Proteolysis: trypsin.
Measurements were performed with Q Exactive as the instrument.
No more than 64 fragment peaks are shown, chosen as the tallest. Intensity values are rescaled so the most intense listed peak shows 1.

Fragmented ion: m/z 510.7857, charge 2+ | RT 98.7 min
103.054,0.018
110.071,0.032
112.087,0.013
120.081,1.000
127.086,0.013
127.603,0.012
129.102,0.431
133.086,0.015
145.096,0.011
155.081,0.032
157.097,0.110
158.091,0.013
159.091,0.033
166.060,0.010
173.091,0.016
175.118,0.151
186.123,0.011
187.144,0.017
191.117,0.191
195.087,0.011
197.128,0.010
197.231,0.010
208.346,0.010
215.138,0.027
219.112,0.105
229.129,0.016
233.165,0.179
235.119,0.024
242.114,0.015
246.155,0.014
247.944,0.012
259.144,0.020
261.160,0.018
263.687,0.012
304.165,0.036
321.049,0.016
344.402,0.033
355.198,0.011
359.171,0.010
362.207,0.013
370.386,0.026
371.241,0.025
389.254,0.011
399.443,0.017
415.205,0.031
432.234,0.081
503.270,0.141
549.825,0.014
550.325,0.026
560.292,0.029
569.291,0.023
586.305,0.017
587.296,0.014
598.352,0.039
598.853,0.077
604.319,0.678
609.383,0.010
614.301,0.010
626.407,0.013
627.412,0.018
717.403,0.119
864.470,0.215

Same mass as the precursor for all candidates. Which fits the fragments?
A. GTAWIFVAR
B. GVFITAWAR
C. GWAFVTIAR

B (GVFITAWAR). Matched b and y ion counts: 2 for A, 9 for B and 2 for C.

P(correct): 99%
What each peak is: {"112.087": "imm(R-NH3)", "120.081": "imm(F)", "129.102": "a2", "145.096": "internal TA-CO", "155.081": "internal TA-H2O", "157.097": "b2", "158.091": "y1-NH3", "159.091": "imm(W)", "173.091": "internal TA", "175.118": "y1", "187.144": "internal IT-CO", "197.128": "internal IT-H2O", "215.138": "internal IT", "229.129": "y2-NH3", "233.165": "internal FI-CO", "246.155": "y2", "261.160": "internal FI", "304.165": "b3", "359.171": "internal TAW", "362.207": "internal FIT", "415.205": "y3-NH3", "432.234": "y3", "503.270": "y4", "586.305": "y5-H2O", "587.296": "y5-NH3", "604.319": "y5", "717.403": "y6", "864.470": "y7"}